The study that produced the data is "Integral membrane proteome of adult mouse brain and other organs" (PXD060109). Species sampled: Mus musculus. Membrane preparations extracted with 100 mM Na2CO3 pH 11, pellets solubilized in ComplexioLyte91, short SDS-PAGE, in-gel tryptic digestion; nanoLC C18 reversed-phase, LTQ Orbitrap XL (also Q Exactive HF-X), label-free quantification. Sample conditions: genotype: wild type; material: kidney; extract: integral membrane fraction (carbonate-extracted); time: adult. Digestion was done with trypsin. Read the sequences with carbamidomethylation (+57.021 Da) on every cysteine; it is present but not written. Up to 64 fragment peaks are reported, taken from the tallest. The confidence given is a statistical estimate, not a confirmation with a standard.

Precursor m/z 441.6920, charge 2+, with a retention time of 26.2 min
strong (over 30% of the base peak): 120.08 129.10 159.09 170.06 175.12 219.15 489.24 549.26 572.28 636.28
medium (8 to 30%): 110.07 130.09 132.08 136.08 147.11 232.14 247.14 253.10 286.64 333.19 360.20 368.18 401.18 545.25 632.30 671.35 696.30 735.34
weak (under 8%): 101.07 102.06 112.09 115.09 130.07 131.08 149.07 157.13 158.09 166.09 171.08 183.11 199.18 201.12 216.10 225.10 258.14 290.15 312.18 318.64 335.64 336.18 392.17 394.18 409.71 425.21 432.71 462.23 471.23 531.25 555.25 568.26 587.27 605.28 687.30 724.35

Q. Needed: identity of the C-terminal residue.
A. R, arginine.

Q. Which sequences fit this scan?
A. WM(ox)SESAR
Chance of being right: 99%
Other candidates: nothing close

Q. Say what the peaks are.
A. 102.06 -> immonium E | 112.09 -> immonium R-NH3 | 158.09 -> y1-NH3 | 159.09 -> immonium W | 175.12 -> y1 | 333.19 -> y3 | 462.23 -> y4 | 531.25 -> y5-H2O | 549.26 -> y5 | 632.30 -> y6-CH4SO | 696.30 -> y6
Likely also present: FVM(ox)EQGR (2+, m/z 441.71): 232.14 -> y2 | 247.14 -> b2 | 360.20 -> y3 | 489.24 -> y4 | 636.28 -> y5 | 735.34 -> y6